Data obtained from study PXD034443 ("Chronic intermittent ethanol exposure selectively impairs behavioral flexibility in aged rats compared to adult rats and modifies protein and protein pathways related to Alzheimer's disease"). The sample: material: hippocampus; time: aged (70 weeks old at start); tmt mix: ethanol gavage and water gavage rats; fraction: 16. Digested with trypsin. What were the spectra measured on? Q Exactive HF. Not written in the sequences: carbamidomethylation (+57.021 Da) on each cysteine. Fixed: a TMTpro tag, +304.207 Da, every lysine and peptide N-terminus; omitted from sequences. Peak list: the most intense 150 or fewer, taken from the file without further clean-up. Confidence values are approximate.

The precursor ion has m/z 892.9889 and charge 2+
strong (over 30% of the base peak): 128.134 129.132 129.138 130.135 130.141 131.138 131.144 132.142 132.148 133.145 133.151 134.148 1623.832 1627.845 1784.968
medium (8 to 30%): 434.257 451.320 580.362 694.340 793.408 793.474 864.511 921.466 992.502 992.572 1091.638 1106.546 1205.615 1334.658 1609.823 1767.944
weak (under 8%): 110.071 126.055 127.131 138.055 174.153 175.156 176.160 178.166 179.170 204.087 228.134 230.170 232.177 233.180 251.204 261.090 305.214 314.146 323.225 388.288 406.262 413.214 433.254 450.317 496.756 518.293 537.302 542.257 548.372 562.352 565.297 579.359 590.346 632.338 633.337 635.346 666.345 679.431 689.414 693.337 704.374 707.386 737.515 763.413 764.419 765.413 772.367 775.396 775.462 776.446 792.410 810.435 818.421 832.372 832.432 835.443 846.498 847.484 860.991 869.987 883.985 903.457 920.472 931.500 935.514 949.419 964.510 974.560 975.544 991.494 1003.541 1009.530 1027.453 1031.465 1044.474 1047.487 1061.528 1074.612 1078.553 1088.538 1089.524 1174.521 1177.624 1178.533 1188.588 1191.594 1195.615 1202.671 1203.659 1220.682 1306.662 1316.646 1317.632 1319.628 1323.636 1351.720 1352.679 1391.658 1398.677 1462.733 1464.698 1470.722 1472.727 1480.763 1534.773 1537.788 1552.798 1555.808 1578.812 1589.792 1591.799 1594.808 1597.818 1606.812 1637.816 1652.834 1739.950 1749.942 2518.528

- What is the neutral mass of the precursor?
  1783.963 Da, i.e. (m/z − 1.00728) × 2.

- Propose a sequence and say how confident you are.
  EMEVQANVEK
Estimated confidence: high

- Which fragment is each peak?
  127.131 is tag reporter, 128.134 is tag reporter, 129.132 is tag reporter, 129.138 is tag reporter, 130.135 is tag reporter, 130.141 is tag reporter, 131.138 is tag reporter, 131.144 is tag reporter, 132.142 is tag reporter, 132.148 is tag reporter, 133.145 is tag reporter, 133.151 is tag reporter, 134.148 is tag reporter, 228.134 is int. VQ, 261.090 is int. ME, 305.214 is tag ion, 314.146 is int. QAN, 406.262 is a1, 413.214 is int. VQAN, 434.257 is b1, 451.320 is y1, 537.302 is a2, 562.352 is y2-H2O, 565.297 is b2, 580.362 is y2, 666.345 is a3, 679.431 is y3, 694.340 is b3, 765.413 is a4, 775.396 is b4-H2O, 775.462 is y4-H2O, 776.446 is y4-NH3, 793.408 is b4, 793.474 is y4, 846.498 is y5-H2O, 847.484 is y5-NH3, 864.511 is y5, 883.985 is precursor-H2O^2, 903.457 is b5-H2O, 921.466 is b5, 964.510 is a6, 974.560 is y6-H2O, 975.544 is y6-NH3, 992.502 is b6, 992.572 is y6, 1074.612 is y7-NH3, 1078.553 is a7, 1088.538 is b7-H2O, 1089.524 is b7-NH3, 1091.638 is y7, 1106.546 is b7, 1177.624 is a8, 1188.588 is b8-NH3, 1202.671 is y8-H2O, 1203.659 is y8-NH3, 1205.615 is b8, 1220.682 is y8, 1306.662 is a9, 1316.646 is b9-H2O, 1317.632 is b9-NH3, 1334.658 is b9, 1351.720 is y9, 1784.968 is precursor

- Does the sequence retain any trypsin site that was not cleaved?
  Count: 0.